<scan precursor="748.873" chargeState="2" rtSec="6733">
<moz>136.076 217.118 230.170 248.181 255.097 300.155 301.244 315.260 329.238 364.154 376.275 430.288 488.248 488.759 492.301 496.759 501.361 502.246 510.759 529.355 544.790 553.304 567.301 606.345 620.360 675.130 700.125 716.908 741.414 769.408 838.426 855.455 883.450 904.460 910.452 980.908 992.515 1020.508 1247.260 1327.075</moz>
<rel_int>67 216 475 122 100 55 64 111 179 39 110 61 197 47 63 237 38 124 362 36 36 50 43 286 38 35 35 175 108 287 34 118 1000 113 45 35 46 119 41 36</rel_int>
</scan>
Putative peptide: (tmt)-VYNYNHLM(ox)PT (0.99)
Theoretical neutral mass: 1495.7332 Da; Explained intensity: 68%; Bond coverage: 8 of 9; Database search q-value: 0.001; Source protein: Large ribosomal subunit protein eL27 (RPL27, P61353); Position in protein: 74-83; Measured neutral mass: 1495.731 Da
Ions assigned: y2 (217.118); y3 (364.154); b1 (329.238); b2 (492.301); b3 (606.345); b4 (769.408); b5 (883.450); b6 (1020.508); b6(2+) (510.759); b7(2+) (567.301); y3-CH4SO (300.155); b6-NH3(2+) (502.246); a1 (301.244); a4 (741.414); a5 (855.455); a6 (992.515); Y immonium (136.076); intact tag (230.170)

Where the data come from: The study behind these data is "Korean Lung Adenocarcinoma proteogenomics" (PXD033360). Derived from Homo sapiens. The protease here was trypsin. Measured on Q Exactive (HCD).